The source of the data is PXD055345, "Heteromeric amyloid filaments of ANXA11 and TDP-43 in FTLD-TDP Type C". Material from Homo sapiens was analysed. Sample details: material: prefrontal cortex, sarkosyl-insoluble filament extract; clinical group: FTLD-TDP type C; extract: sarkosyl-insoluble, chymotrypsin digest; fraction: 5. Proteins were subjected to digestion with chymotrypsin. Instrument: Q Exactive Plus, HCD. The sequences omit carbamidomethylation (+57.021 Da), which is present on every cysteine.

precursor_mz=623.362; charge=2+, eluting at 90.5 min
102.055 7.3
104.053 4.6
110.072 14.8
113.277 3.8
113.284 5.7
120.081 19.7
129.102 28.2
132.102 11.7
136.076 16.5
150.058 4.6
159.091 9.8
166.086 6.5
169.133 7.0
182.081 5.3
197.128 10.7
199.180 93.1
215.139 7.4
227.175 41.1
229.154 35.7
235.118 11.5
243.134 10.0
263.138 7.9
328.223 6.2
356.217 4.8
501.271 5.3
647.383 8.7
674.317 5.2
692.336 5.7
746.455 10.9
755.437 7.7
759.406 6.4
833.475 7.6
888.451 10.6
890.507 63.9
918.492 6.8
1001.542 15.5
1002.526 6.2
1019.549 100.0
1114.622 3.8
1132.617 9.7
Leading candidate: LLEGSVRYPVL
P(correct): 0.99
Molecular formula: C58H96N14O16; Cleavages seen: 8 of 10; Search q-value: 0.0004; From protein: Hyaluronan and proteoglycan link protein 2 (HAPLN2, Q9GZV7); Order not fixed by the main ion series: P9-V10
Fragment matches:
- 102.055: immonium E
- 132.102: y(1)
- 136.076: immonium Y
- 169.133: int. PV-CO
- 197.128: int. PV
- 199.180: a(2)
- 215.139: int. LE-CO
- 227.175: b(2)
- 243.134: int. LE
- 328.223: y(3)
- 356.217: b(3)
- 501.271: y(9)-H2O++
- 647.383: y(5)
- 746.455: y(6)
- 755.437: b(7)
- 833.475: y(7)
- 890.507: y(8)
- 918.492: b(8)
- 1001.542: y(9)-H2O
- 1002.526: y(9)-NH3
- 1019.549: y(9)
- 1114.622: b(10)